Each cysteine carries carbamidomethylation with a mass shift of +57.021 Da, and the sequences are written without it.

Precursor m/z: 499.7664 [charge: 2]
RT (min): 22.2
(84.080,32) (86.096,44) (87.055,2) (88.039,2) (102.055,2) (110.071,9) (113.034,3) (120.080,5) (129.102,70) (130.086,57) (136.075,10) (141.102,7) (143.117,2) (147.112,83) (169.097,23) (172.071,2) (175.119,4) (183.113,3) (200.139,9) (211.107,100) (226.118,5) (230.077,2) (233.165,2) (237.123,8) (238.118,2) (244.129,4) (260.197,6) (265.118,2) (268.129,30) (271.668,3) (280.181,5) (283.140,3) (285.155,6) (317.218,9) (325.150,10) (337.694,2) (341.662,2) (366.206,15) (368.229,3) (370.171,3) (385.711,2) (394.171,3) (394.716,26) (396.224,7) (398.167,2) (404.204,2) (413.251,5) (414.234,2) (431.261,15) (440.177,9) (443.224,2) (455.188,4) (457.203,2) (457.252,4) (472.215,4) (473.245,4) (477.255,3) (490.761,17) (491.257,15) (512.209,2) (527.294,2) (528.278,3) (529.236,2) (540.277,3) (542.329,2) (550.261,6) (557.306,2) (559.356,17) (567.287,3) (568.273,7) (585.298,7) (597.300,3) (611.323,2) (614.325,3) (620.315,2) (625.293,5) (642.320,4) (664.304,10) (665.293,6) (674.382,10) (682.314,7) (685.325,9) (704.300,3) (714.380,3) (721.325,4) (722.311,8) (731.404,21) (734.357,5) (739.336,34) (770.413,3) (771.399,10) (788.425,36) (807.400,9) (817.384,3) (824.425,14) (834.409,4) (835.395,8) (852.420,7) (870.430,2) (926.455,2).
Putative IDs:
  LN[Ammonia-loss]GGDKNGIK, 75%
  other, 25%
Marked peaks:
147.112: y(1)
260.197: y(2)
317.218: y(3)
431.261: y(4)
559.356: y(5)
280.181: y(5) 2+
674.382: y(6)
337.694: y(6) 2+
731.404: y(7)
366.206: y(7) 2+
788.425: y(8)
394.716: y(8) 2+
443.224: y(9) 2+
211.107: b(2)
268.129: b(3)
325.150: b(4)
440.177: b(5)
568.273: b(6)
682.314: b(7)
341.662: b(7) 2+
739.336: b(8)
370.171: b(8) 2+
852.420: b(9)
129.102: y(1)-H2O
130.086: y(1)-NH3
413.251: y(4)-H2O
414.234: y(4)-NH3
542.329: y(5)-NH3
271.668: y(5)-NH3 2+
714.380: y(7)-NH3
770.413: y(8)-H2O
771.399: y(8)-NH3
385.711: y(8)-H2O 2+
550.261: b(6)-H2O
664.304: b(7)-H2O
665.293: b(7)-NH3
721.325: b(8)-H2O
722.311: b(8)-NH3
834.409: b(9)-H2O
835.395: b(9)-NH3
183.113: a(2)
540.277: a(6)
824.425: a(9)
490.761: prec-H2O 2+
491.257: prec-NH3 2+
172.071: int NG
230.077: int GGD
244.129: int DK
285.155: int NGI
84.080: imm(K-NH3)
86.096: imm(L/I)
87.055: imm(N)
88.039: imm(D)

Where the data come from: In terms of species, the sample is from Prevotella intermedia ATCC 25611 = DSM 20706. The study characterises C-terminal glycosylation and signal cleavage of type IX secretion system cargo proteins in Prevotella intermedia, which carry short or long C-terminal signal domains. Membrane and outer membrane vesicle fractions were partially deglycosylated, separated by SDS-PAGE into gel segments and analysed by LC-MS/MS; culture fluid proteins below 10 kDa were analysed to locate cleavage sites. Conditions of this sample: strain: ATCC 25611; medium: brain-heart infusion and tryptic soy broth with hemin, vitamin K and cysteine; time: 24 h growth. Proteolysis: trypsin. Spectra from Orbitrap Fusion Lumos.